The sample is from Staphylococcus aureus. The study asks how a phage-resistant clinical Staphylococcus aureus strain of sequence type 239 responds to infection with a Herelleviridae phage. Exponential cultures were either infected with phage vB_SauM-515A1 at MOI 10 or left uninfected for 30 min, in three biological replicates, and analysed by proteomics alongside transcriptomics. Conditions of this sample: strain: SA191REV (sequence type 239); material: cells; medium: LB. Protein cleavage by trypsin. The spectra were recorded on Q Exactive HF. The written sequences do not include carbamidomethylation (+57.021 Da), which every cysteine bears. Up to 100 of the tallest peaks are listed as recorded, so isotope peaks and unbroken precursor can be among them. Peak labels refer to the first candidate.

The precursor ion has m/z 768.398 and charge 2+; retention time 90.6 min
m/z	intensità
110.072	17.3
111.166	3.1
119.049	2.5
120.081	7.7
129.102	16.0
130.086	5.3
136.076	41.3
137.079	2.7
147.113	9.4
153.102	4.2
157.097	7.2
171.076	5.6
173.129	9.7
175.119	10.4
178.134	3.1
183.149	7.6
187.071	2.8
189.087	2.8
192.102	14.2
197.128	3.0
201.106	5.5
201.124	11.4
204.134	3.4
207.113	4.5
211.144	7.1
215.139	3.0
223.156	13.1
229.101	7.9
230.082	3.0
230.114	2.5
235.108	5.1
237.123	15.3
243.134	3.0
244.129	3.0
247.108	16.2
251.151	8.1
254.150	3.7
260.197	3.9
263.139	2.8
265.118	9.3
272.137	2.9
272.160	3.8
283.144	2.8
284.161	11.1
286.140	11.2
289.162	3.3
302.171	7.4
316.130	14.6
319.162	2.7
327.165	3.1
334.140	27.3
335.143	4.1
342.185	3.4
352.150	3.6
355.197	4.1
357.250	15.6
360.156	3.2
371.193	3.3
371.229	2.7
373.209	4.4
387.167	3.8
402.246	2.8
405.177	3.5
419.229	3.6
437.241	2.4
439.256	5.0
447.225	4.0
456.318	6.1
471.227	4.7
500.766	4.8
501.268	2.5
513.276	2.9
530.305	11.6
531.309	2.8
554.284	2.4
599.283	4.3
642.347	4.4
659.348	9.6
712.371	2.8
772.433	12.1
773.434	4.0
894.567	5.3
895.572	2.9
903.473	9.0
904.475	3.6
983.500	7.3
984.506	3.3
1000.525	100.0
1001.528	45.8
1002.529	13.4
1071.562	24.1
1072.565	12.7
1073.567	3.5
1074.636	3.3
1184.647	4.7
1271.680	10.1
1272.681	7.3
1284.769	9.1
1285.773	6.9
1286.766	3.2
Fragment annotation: imm. Y = 136.076, imm. Y isotope = 137.079, int TS-H2O = 171.076, int SL-CO = 173.129, y1 = 175.119, int TS = 189.087, int PM-CO = 201.106, int SL = 201.124, int LE-CO = 215.139, int PM = 229.101, a2 = 237.123, int LE = 243.134, b2-H2O = 247.108, int SLA-H2O = 254.150, b2 = 265.118, y2-NH3 = 272.137, int SLA = 272.160, int TSL-H2O = 284.161, y2 = 289.162, int TSL = 302.171, b3-H2O = 334.140, b3-H2O isotope = 335.143, int PML = 342.185, b3 = 352.150, int LEQ = 371.193, int TSLA = 373.209, y3 = 402.246, b4-H2O = 447.225, int PMLE = 471.227, y8²⁺ = 500.766, y8²⁺ isotope = 501.268, y4-NH3 = 513.276, y4 = 530.305, y4 isotope = 531.309, int PMLEQ = 599.283, y5 = 659.348, int PMLEQL = 712.371, y6 = 772.433, y6 isotope = 773.434, y7 = 903.473, y7 isotope = 904.475, y8-NH3 = 983.500, y8-NH3 isotope = 984.506, y8 = 1000.525, y8 isotope = 1001.528, y8 2nd isotope = 1002.529, y9 = 1071.562, y9 isotope = 1072.565, y9 2nd isotope = 1073.567, y10 = 1184.647, y11 = 1271.680, y11 isotope = 1272.681
Best hit: YTSLAPMLEQLNR, probability 0.99
Modifications: none
Bonds covered: 11 of 12
Protein match: Lipid II isoglutaminyl synthase (glutamine-hydrolyzing) subunit MurT (murT, A0A0H3JUU7)
Protein positions: 418-430
Organism: Staphylococcus aureus
Precursor neutral mass: 1534.781 Da
Cleavage: one end was not made by the enzyme